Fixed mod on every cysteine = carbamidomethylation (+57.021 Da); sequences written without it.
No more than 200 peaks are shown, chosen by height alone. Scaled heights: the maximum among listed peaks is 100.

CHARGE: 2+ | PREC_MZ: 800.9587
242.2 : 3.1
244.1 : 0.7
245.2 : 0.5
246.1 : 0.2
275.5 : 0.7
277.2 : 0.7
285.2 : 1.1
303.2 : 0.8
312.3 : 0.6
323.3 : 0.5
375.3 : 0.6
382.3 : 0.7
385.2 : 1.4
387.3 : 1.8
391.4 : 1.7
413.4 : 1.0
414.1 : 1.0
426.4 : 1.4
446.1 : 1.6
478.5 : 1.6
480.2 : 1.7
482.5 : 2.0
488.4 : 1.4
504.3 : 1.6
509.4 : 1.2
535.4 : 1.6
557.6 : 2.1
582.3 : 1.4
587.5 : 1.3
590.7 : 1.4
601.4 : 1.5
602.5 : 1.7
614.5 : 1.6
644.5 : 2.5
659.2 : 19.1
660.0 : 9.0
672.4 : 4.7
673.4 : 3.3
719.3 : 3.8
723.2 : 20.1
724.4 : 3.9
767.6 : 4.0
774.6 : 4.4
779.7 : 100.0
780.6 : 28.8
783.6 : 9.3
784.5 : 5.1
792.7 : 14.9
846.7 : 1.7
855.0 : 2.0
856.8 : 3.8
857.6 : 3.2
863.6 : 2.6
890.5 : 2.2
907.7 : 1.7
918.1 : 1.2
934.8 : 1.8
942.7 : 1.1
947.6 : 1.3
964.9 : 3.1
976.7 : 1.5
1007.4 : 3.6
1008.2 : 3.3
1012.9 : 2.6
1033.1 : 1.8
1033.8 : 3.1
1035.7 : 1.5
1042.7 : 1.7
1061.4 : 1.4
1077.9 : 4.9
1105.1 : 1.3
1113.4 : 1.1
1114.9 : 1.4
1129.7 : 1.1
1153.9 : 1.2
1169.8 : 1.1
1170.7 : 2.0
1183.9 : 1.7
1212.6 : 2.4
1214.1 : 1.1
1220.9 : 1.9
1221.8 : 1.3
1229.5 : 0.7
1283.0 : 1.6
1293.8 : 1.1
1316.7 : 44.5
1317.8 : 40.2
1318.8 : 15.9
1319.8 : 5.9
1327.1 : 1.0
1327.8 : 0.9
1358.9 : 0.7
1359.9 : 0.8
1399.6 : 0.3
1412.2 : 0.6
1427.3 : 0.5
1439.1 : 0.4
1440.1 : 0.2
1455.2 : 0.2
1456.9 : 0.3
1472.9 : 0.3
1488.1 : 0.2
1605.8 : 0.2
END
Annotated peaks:
| m/z | ion |
|---|---|
| 863.6 | y7 |
| 1033.8 | y9 +GL |
| 1316.7 | y11 +PW |
| 659.2 | y11 2+ |
| 723.2 | y12 2+ +K |
| 1317.8 | y11 M+1 |
Leading candidate: [Carbamyl]-LKPWGLFEVLVEK
Assignment confidence: probable
Chemical formula: C78H121N17O19
Monoisotopic mass: 1599.9025 Da
Precursor error: +0.2 ppm
From protein: SRSF protein kinase 1 (SRPK1, Q96SB4)
Location: 603-615
Organism: Homo sapiens
Measured neutral mass: 1599.903 Da

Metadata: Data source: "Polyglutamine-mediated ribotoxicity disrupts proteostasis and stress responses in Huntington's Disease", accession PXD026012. Organisms in this study: Homo sapiens and Mus musculus. The study asks how polyglutamine-expanded huntingtin disrupts translation, leading to ribosome pausing, collisions and eIF5A depletion in Huntington's disease models. Proteomics was done on isolated polysomes, including RNase-digested polysomes, and on detergent-resistant aggregate fractions from HD mouse brain and cultured cells. Conditions of this sample: method: CID, ion trap MS/MS peak list (MaxQuant). The proteins were cleaved with trypsin. Fragment masses are of low resolution, good to about 0.5 m/z.